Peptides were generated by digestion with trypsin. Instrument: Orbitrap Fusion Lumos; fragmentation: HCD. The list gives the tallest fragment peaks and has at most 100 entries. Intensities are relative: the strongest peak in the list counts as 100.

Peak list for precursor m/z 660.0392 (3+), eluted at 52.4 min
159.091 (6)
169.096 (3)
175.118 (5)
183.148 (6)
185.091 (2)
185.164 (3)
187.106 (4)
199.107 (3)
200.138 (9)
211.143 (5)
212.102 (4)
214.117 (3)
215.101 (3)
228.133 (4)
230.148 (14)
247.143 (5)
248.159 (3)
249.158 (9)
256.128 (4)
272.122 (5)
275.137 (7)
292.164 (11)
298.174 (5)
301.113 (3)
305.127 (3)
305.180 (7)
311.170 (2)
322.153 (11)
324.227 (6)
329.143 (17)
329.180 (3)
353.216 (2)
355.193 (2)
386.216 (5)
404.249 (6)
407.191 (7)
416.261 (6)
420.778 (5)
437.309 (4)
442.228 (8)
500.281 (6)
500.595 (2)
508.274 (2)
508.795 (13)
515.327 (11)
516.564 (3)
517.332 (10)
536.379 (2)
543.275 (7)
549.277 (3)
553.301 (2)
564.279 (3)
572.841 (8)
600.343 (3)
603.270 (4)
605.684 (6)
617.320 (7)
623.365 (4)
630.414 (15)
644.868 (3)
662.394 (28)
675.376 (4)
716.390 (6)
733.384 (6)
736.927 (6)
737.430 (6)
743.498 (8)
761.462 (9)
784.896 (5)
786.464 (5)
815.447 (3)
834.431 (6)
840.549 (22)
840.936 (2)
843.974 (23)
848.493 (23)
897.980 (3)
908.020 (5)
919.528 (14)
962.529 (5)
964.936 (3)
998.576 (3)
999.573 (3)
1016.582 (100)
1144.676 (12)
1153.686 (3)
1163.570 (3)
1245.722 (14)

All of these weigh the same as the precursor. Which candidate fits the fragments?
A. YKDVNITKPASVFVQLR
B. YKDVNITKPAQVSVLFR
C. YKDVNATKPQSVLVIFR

Option: A; peptide: YKDVNITKPASVFVQLR.

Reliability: 99%
Fragment annotation: 175.118 (y1); 416.261 (y3); 515.327 (y4); 662.394 (y5); 761.462 (y6); 848.493 (y7); 919.528 (y8); 1016.582 (y9); 508.795 (y9(2+)); 1144.676 (y10); 572.841 (y10(2+)); 1245.722 (y11); 623.365 (y11(2+)); 736.927 (y13(2+)); 786.464 (y14(2+)); 843.974 (y15(2+)); 908.020 (y16(2+)); 605.684 (y16(3+)); 292.164 (b2); 407.191 (b3); 733.384 (b6); 834.431 (b7); 962.529 (b8); 998.576 (y9-18); 500.281 (y9-17(2+)); 275.137 (b2-17); 603.270 (b5-17); 169.096 (internal PA); 187.106 (internal SV); 200.138 (internal NI-28); 214.117 (internal VN); 215.101 (internal DV); 228.133 (internal NI); 230.148 (internal TK); 247.143 (internal VF); 256.128 (internal PAS); 311.170 (internal NIT-18); 329.143 (internal DVN); 329.180 (internal NIT); 355.193 (internal PASV); 442.228 (internal DVNI); 737.430 (y13(2+) 13C); 999.573 (y9-18 13C)